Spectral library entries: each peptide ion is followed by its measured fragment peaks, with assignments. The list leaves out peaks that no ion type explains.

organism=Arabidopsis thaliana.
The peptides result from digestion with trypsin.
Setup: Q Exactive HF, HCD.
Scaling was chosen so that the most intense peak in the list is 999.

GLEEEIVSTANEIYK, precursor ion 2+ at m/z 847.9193
102.06	115	immonium E
129.10	175	y1-H2O
143.12	351	a2
147.11	130	y1
171.11	394	b2
215.14	154	int(LE-CO)
241.08	174	int(EE-H2O)
243.13	206	int(LE)
259.09	384	int(EE)
272.16	178	a3
300.16	293	b3
310.18	293	y2
370.13	163	int(EEE-H2O)
388.14	168	int(EEE)
411.19	156	b4-H2O
429.19	202	b4
540.23	127	b5-H2O
558.24	348	b5
666.35	159	y5
671.33	237	b6
737.38	220	y6
770.40	130	b7
838.43	280	y7
925.46	950	y8
1024.53	999	y9
1137.62	400	y10
1266.66	170	y11
Posterior probability: 90%

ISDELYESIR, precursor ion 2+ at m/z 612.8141
102.06	186	immonium E
136.08	452	immonium Y
173.13	516	a2
175.12	510	y1
201.12	498	b2
203.07	138	int(SD)
243.13	175	int(EL)
245.08	198	int(DE)
298.14	166	b3-H2O
332.11	226	int(SDE)
375.24	191	y3
445.19	320	b4
504.27	395	y4
667.34	908	y5
780.43	507	y6
909.47	261	y7
1024.49	706	y8
1093.52	117	y9-H2O
1111.53	999	y9
Posterior probability: 90%

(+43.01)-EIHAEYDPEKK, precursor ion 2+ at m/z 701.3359
110.07	512	immonium H
129.10	686	y1-H2O
136.08	153	immonium Y
147.11	280	y1
173.06	114	b1
275.21	419	y2
423.20	419	b3
451.23	84	int(IHAE)
494.24	139	b4
501.30	999	y4
558.77	429	y9^2+
615.31	149	y10^2+
623.28	126	b5
692.33	116	p-H2O^2+
901.36	607	b7
908.44	102	y7
979.47	431	y8
1116.52	107	y9
Posterior probability: 90%